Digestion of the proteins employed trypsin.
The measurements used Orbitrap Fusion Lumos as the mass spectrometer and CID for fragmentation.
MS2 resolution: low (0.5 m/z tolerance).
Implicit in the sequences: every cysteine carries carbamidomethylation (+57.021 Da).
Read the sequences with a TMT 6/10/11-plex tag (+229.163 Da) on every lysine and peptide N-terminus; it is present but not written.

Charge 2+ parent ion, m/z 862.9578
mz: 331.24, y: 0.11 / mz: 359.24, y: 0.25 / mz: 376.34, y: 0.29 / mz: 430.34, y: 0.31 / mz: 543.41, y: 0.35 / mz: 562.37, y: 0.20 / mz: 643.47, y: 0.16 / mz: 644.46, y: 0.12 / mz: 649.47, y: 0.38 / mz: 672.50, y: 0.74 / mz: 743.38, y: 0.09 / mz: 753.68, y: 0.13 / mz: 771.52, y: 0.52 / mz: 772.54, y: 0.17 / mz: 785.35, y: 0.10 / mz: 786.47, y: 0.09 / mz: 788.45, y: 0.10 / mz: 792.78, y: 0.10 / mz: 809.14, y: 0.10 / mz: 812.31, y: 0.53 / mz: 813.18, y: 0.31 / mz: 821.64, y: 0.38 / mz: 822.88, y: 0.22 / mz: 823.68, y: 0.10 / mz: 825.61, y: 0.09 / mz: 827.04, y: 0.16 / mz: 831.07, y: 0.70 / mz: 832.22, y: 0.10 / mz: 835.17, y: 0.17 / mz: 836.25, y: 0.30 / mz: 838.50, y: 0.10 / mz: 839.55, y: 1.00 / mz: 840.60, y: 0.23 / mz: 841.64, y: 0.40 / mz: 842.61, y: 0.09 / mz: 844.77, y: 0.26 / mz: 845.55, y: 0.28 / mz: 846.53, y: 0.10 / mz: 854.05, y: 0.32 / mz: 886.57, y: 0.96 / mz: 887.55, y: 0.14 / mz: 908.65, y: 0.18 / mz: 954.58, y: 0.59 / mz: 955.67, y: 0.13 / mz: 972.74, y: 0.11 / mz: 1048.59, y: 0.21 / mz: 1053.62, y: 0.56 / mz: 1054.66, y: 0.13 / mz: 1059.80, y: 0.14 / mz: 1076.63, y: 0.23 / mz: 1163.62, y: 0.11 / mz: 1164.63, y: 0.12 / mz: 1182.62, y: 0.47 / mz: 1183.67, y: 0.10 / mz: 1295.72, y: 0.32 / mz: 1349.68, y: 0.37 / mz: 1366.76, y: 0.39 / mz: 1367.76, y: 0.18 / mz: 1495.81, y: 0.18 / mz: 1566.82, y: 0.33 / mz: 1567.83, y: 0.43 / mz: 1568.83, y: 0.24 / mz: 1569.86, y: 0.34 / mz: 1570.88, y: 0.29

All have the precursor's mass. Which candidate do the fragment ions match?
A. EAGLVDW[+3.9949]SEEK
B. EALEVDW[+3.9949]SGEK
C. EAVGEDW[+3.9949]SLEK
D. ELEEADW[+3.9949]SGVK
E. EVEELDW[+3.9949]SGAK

Answer: B

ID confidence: 0.90
Explained peaks: 839.55: y5, 886.57: b6, 672.50: b4, 954.58: y6, 1053.62: y7, 771.52: b5, 1182.62: y8, 1366.76: y10, 649.47: y4, 1349.68: b10, 543.41: b3, 1295.72: y9, 854.05: precursor-H2O^2+, 430.34: b2, 376.34: y1, 359.24: b1, 1076.63: b7, 840.60: y5 isotope, 1048.59: a7, 562.37: y3, 1367.76: y10 isotope, 772.54: b5 isotope, 887.55: b6 isotope, 955.67: y6 isotope, 1054.66: y7 isotope, 1164.63: y8-H2O, 1163.62: b8, 331.24: a1, 1183.67: y8 isotope